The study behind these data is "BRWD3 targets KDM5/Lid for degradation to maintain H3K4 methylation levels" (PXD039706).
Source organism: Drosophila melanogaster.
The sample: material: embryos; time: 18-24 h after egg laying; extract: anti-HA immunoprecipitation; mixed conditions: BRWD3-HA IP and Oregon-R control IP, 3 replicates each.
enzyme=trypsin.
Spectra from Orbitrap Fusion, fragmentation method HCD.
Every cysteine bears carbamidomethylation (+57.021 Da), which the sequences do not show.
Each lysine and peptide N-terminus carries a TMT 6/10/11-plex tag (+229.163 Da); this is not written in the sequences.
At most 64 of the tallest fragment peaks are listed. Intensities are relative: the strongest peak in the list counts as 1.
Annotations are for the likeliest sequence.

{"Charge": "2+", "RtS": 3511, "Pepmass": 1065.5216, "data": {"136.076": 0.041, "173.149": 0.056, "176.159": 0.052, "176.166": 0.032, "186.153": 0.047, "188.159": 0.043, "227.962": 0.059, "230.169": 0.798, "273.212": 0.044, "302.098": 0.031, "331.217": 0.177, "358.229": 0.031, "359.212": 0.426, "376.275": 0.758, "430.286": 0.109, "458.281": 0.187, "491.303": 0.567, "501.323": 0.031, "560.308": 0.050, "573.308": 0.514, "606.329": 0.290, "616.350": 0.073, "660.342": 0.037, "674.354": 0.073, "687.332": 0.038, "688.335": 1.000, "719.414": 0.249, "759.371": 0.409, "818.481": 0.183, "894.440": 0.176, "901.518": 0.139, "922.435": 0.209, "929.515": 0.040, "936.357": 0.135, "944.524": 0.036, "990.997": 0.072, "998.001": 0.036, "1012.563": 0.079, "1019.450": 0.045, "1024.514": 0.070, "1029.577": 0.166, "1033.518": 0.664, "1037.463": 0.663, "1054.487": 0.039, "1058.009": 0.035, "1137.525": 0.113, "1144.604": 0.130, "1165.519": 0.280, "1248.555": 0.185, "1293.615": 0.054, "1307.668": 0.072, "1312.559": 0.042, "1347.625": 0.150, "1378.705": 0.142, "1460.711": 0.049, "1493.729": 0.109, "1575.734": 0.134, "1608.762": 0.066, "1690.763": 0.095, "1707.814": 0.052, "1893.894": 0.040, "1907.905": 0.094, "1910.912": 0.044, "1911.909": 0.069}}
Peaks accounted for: 688.335 = b4, 230.169 = whole tag, 376.275 = y1, 1033.518 = parent-CH4SO 2+, 1037.463 = b7, 491.303 = y2, 573.308 = b3, 359.212 = b1, 759.371 = b5, 606.329 = y3, 1165.519 = b8, 719.414 = y4, 922.435 = b6, 458.281 = b2, 1248.555 = b9-CH4SO, 818.481 = y5, 331.217 = a1, 894.440 = a6, 1029.577 = y7-CH4SO, 1347.625 = b10-CH4SO, 1378.705 = y10-CH4SO, 901.518 = y6-CH4SO, 1575.734 = b12-CH4SO, 1144.604 = y8-CH4SO, 1137.525 = a8, 430.286 = a2, 1493.729 = y11-CH4SO, 1690.763 = b13-CH4SO, 1307.668 = y9-CH4SO, 1608.762 = y12-CH4SO, 1460.711 = b11-CH4SO, 1019.450 = b7-H2O, 1312.559 = b9, 136.076 = imm(Y), 660.342 = a4, 302.098 = DDA internal
Sequence: EVDDAYDQM[Oxidation]VIDDK
Confidence: firm
Close rivals: -
Modifications: oxidation on M9 | Calculated monoisotopic mass: 2129.0240 Da | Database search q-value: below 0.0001 | Stretches of unproven order: none